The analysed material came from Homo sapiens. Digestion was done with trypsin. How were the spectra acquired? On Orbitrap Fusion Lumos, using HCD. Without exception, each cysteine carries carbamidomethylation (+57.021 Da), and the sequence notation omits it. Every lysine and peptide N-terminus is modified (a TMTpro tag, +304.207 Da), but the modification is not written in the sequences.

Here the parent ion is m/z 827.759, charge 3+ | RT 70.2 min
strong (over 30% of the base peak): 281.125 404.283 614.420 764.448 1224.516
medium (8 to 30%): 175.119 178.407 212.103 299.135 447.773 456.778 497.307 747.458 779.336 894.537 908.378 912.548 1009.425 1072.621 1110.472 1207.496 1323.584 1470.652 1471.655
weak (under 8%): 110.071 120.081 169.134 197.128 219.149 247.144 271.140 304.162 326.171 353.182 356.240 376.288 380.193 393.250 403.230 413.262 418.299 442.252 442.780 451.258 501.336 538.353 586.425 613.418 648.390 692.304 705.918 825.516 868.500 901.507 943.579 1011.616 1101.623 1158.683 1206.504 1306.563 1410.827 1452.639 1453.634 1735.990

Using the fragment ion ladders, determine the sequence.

At charge 3+, a precursor m/z of 827.759 gives a neutral mass of 2480.255 Da.

Reading the y ions from the C-terminus, with water plus a proton (19.018) as the start:
y1 175.119: +156.101 = R
y2 304.162: +129.043 = E
y3 403.230: +99.068 = V
y5 692.304: +289.074 = a gap that fits C(+57.02) + E (order open)
y6 779.336: +87.032 = S
y7 908.378: +129.042 = E
y8 1009.425: +101.047 = T
y9 1110.472: +101.047 = T
y10 1224.516: +114.044 = N
y11 1323.584: +99.068 = V
y12 1470.652: +147.068 = F
Step from the last y ion to MH+: 1010.61 = a gap that this step does not resolve

We read the b series from the N-terminus, starting from a proton (1.007):
b1 404.283: +403.276 = V with the terminal +304.21
b2 501.336: +97.053 = P
b3 614.420: +113.084 = L/I
b5 825.516: +211.096 = a gap that fits N + P (order open)
b6 912.548: +87.032 = S
b7 1011.616: +99.068 = V
b8 1158.683: +147.067 = F

These singly charged ions give only part of the sequence: VPL{211.096}SVFVNTTES{289.074}VER. Mass does not tell L from I, so L stands for either.

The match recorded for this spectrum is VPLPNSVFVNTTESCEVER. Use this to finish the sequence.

211.096: PN, 211.096 by calculation
289.074: C(+57.02)E, 289.073 by calculation
The whole peptide comes to 2480.254 Da, against 2480.255 measured.

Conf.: near certain
Interpreted peaks: 120.081 = imm. F; 175.119 = y1; 212.103 = int(PN); 219.149 = int(VF-CO); 247.144 = int(VF); 281.125 = int(PNS-H2O); 299.135 = int(PNS); 304.162 = y2; 376.288 = a1; 403.230 = y3; 404.283 = b1; 501.336 = b2; 586.425 = a3; 614.420 = b3; 692.304 = y5; 779.336 = y6; 825.516 = b5; 894.537 = b6-H2O; 908.378 = y7; 912.548 = b6; 1009.425 = y8; 1011.616 = b7; 1110.472 = y9; 1158.683 = b8; 1206.504 = y10-H2O; 1207.496 = y10-NH3; 1224.516 = y10; 1306.563 = y11-NH3; 1323.584 = y11; 1452.639 = y12-H2O; 1453.634 = y12-NH3; 1470.652 = y12; 1471.655 = y12 isotope